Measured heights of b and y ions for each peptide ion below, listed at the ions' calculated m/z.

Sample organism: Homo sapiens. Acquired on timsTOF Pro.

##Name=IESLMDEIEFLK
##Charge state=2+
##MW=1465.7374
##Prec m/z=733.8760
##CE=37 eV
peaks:
893.461 : 100 [y7]
536.308 : 75 [y4]
1024.502 : 74 [y8]
649.392 : 43 [y5]
574.291 : 40 [b5]
1224.618 : 38 [y10]
1137.586 : 30 [y9]
818.360 : 20 [b7]

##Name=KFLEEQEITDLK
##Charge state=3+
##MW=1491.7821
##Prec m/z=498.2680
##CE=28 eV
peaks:
518.297 : 100 [b4]
476.271 : 84 [y4]
647.340 : 84 [b5]
589.356 : 80 [y5]
389.255 : 71 [b3]
775.398 : 70 [b6]
718.398 : 69 [y6]
975.499 : 55 [y8]
375.224 : 52 [y3]

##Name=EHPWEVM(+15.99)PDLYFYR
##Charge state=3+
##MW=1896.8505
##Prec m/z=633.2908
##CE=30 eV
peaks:
679.283 : 100 [b5]
381.203 : 74 [y5²⁺]
761.398 : 61 [y5]
778.352 : 53 [b6]
648.314 : 53 [y4]
485.251 : 47 [y3]
925.387 : 44 [b7]
560.760 : 42 [y8²⁺]
876.425 : 35 [y6]
463.197 : 34 [b7²⁺]
973.478 : 32 [y7]
1137.467 : 31 [b9]
1250.551 : 6 [b10]
511.724 : 5 [b8²⁺]

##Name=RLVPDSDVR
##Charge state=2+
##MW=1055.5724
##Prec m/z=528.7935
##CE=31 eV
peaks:
270.192 : 100 [b2]
274.187 : 69 [y2]
783.400 : 58 [b7]
688.326 : 56 [y6]
369.261 : 50 [b3]
476.246 : 45 [y4]
581.341 : 35 [b5]
882.468 : 30 [b8]
787.394 : 28 [y7]
900.479 : 21 [y8]

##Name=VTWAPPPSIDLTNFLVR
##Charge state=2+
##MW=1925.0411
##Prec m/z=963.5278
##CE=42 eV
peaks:
458.240 : 100 [b4]
555.293 : 100 [b5]
1539.853 : 85 [y14]
1090.625 : 61 [y9]
387.203 : 56 [b3]
1177.625 : 53 [b11]
862.515 : 52 [y7]
977.541 : 50 [y8]
1371.763 : 48 [y12]
652.345 : 43 [b6]
1177.658 : 40 [y10]
1468.816 : 40 [y13]
648.383 : 36 [y5]
1274.710 : 32 [y11]
749.430 : 32 [y6]
949.514 : 20 [b9]

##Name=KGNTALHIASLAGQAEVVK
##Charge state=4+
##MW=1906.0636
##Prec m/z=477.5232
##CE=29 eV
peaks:
361.701 : 100 [b7²⁺]
474.292 : 90 [y4]
673.388 : 82 [y6]
545.329 : 81 [y5]
497.277 : 68 [b10²⁺]
730.409 : 66 [y7]
585.336 : 63 [b6]
589.338 : 62 [b12²⁺]
722.394 : 57 [b7]
453.761 : 56 [b9²⁺]
345.250 : 50 [y3]
835.478 : 50 [b8]
1234.690 : 46 [b13]
906.516 : 46 [b9]
401.214 : 44 [b4]
553.819 : 41 [b11²⁺]
681.878 : 36 [b14²⁺]
801.446 : 36 [y8]
993.548 : 32 [b10]
804.459 : 31 [y16²⁺]
418.243 : 24 [b8²⁺]
401.227 : 4 [y8²⁺]

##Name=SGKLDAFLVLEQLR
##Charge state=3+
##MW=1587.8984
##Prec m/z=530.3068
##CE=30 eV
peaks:
658.388 : 100 [y5]
870.541 : 93 [y7]
572.304 : 65 [b6]
386.240 : 56 [b4]
757.457 : 51 [y6]
501.267 : 44 [b5]
545.304 : 43 [y4]
719.372 : 18 [b7]
832.456 : 7 [b8]

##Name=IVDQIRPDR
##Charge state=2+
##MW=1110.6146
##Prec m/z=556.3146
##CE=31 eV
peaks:
213.160 : 100 [b2]
937.510 : 94 [b8]
725.430 : 81 [b6]
387.199 : 76 [y3]
569.329 : 72 [b5]
899.469 : 46 [y7]
998.538 : 8 [y8]

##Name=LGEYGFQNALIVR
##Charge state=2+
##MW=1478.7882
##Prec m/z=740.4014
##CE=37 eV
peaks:
813.494 : 100 [y7]
387.271 : 91 [y3]
300.155 : 70 [b3]
1017.584 : 63 [y9]
1366.711 : 60 [y12]
795.367 : 55 [b7]
685.436 : 53 [y6]
500.355 : 52 [y4]
274.187 : 51 [y2]
1093.531 : 48 [b10]
463.219 : 45 [b4]
571.393 : 43 [y5]
1180.647 : 43 [y10]
520.240 : 43 [b5]
1206.615 : 41 [b11]
960.562 : 39 [y8]